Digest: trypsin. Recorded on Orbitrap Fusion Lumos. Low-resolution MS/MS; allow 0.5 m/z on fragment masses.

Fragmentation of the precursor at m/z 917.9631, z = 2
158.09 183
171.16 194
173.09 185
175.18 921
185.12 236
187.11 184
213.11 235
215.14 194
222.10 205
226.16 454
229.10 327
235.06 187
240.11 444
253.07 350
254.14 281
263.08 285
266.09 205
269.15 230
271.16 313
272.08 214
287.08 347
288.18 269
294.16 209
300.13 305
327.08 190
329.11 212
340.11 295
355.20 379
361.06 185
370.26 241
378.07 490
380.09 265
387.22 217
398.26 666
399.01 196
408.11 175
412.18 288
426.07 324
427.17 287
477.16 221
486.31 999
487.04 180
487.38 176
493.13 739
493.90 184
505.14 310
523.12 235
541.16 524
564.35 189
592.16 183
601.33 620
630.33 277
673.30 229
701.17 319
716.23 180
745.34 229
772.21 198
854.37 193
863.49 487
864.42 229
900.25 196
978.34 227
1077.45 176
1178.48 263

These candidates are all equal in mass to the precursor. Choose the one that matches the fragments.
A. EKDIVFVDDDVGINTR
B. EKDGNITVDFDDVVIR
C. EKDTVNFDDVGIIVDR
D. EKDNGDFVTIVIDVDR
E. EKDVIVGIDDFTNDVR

Result: B, EKDGNITVDFDDVVIR.

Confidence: 99%
What each peak is:
y1: 175.18
y3: 387.22
y4: 486.31
y5: 601.33
y6: 716.23
y7: 863.49
y8: 978.34
y9: 1077.45
y10: 1178.48
y1-NH3: 158.09
y3-NH3: 370.26
b2-H2O: 240.11
b3-H2O: 355.20
b4-H2O: 412.18
y7 iso1: 864.42